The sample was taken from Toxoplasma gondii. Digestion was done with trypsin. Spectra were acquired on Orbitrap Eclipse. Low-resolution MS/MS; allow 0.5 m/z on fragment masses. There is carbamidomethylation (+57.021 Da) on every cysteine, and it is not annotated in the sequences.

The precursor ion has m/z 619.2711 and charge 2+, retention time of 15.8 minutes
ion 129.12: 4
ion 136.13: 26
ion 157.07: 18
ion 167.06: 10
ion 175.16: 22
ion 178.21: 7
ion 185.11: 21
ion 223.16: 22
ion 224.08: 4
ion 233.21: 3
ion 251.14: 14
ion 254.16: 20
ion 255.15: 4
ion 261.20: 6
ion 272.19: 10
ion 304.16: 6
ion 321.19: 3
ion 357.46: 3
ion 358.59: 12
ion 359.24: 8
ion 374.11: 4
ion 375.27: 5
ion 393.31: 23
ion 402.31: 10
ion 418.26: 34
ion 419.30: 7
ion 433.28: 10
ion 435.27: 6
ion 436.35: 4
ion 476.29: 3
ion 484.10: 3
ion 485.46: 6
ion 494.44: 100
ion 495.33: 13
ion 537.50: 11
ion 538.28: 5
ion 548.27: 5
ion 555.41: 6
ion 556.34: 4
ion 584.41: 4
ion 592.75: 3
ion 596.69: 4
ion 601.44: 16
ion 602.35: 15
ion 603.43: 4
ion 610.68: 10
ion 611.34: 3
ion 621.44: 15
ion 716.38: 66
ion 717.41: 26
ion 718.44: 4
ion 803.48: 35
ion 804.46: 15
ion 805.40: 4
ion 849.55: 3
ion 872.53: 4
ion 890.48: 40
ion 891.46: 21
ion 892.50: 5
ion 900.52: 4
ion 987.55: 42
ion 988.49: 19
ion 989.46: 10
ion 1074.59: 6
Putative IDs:
1. YSPSSPADEER [secure]
Mods: none
Elemental formula: C51H76N14O22
Precursor mass error: +1.4 ppm
Explained intensity: 58%
Backbone bonds with an ion: 9 of 10
Protein: Integral membrane protein, putative (TGME49_310870, A0A125YMH5)
Residues: 145-155
Neutral mass: 1236.528 Da
Fragment assignments:
y1 175.16
y2 304.16
y3 433.28
y4 548.27
y6 716.38
y7 803.48
y7++ 402.31
y8 890.48
y9 987.55
y9++ 494.44
y10 1074.59
b2 251.14
b4 435.27
b8 805.40
y7-H2O++ 393.31
y8-H2O 872.53
b2-H2O 233.21
a2 223.16
y6 iso1 717.41
y7 iso1 804.46
y8 iso1 891.46
y9 iso1 988.49